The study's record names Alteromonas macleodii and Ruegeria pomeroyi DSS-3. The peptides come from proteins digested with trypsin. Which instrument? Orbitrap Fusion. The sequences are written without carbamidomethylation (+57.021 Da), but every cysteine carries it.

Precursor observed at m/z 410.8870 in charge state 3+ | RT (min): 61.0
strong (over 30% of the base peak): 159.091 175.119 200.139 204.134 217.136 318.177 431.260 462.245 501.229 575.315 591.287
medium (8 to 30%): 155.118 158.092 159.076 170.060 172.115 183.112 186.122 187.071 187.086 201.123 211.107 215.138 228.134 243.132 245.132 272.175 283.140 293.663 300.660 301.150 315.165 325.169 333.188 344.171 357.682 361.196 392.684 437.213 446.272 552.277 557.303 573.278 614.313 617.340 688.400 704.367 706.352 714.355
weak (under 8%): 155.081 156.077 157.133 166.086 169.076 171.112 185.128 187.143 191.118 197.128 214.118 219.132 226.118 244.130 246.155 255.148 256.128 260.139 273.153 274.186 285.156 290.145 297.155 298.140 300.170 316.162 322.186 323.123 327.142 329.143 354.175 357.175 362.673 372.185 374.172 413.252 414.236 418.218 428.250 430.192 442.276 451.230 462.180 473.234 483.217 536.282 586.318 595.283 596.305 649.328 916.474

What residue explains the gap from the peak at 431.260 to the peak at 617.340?
gap=186.080; residue=tryptophan (W); residue mass=186.079

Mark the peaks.
204.134  y2
318.177  y3
431.260  y4
617.340  y5
187.071  b2
315.165  b3
372.185  b4
501.229  b5
614.313  b6
186.122  y2-H2O
301.150  y3-NH3
413.252  y4-H2O
414.236  y4-NH3
300.660  y5-NH3 2+
297.155  b3-H2O
298.140  b3-NH3
354.175  b4-H2O
483.217  b5-H2O
596.305  b6-H2O
159.076  a2
473.234  a5
586.318  a6
285.156  ING internal
428.250  KGEI internal
430.192  DKGE internal
159.091  immonium W

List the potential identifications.
ADKGEIWINGK
Probability correct: 99%
Also possible: none

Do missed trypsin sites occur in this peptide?
The sequence shows 1: after K3.

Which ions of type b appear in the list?
b2, b3, b4, b5 and b6.

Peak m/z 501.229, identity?
m/z 501.229 represents b5, namely the first 5 residues (ADKGE), charge 1+.

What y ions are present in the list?
y2, y3, y4 and y5.